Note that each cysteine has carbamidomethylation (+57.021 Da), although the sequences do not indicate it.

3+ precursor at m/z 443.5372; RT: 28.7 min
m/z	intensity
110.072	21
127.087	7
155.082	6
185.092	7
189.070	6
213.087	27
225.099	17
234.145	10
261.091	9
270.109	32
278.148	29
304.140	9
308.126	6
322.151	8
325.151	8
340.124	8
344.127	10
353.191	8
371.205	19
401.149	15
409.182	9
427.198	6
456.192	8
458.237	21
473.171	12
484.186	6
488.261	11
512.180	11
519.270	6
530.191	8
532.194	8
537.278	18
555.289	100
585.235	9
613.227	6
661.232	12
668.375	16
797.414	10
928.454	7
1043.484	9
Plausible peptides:
1. MGPDMELPSHSK: 99%
PTMs: none
Elemental formula: C55H89N15O19S2
Calculated monoisotopic mass: 1327.5901 Da
Share of listed intensity explained: 83%
Cleavages seen: 9 of 11
Source protein: Hypermethylated in cancer 2 protein (HIC2, Q96JB3)
Residues: 19-30
Organism: Homo sapiens
Precursor neutral mass: 1327.590 Da
Peak annotations:
110.072	21	immonium H
127.087	7	internal GP-CO
155.082	6	internal GP
185.092	7	internal PS
189.070	6	b2
213.087	27	internal PD
225.099	17	internal SH
234.145	10	y2
261.091	9	internal ME
270.109	32	internal GPD
278.148	29	y5²⁺
304.140	9	internal PSH-H2O
308.126	6	?
322.151	8	internal PSH
325.151	8	?
340.124	8	?
344.127	10	internal PDM
353.191	8	y3-H2O
371.205	19	y3
401.149	15	b4
409.182	9	internal PSHS
427.198	6	?
456.192	8	?
458.237	21	y4
473.171	12	internal PDME
484.186	6	?
488.261	11	?
512.180	11	?
519.270	6	?
530.191	8	?
532.194	8	b5
537.278	18	y5-H2O
555.289	100	y5
585.235	9	?
613.227	6	?
661.232	12	b6
668.375	16	y6
797.414	10	y7
928.454	7	y8
1043.484	9	y9

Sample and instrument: The sample analysed here came from Homo sapiens. Fragmented by HCD.